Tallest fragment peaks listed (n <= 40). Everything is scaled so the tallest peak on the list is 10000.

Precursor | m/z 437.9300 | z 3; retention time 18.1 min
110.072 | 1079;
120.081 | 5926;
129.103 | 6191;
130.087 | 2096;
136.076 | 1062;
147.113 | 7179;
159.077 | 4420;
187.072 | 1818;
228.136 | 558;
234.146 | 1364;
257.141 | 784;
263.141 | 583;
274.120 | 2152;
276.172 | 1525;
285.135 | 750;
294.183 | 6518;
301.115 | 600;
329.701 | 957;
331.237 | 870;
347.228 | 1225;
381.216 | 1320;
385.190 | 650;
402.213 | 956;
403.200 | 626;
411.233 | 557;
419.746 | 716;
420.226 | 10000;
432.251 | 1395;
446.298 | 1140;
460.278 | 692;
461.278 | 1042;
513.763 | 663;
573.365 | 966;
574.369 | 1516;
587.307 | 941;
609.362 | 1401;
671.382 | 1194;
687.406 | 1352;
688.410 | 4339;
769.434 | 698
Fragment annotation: y1 at 147.113, y2 at 234.146, y3 at 347.228, y4 at 446.298, y5 at 609.362, b2 at 276.172, y1-18 at 129.103, y1-17 at 130.087, prec-17^3+ at 432.251, immonium F at 120.081, immonium Y at 136.076
Interpretation: KFKAEVYVLSK [99%]
Chemical formula: C63H102N14O16; Calculated mass: 1310.7598 Da; Precursor error: +6.4 ppm; Share of listed intensity explained: 38%; From protein: Elongation factor Tu (tuf, Q727D5); Protein positions: 307-317; Species: Nitratidesulfovibrio vulgaris; Precursor neutral mass: 1310.768 Da
Probable second peptide in the scan: DANLEALK (2+), giving b2 at 187.072, b3 at 301.115, y3 at 331.237, y4 at 460.278, y5 at 573.365, y6 at 687.406

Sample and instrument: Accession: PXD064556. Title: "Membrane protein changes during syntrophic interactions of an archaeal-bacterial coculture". The study's record names Nitratidesulfovibrio vulgaris str. Hildenborough and Methanococcus maripaludis S2. Sample conditions: material: whole cells; medium: CCMA medium, anaerobic, 37 °C; time: stationary phase. Protease for the digest: trypsin. MS2 spectra: HCD, acquired on Orbitrap Exploris 480.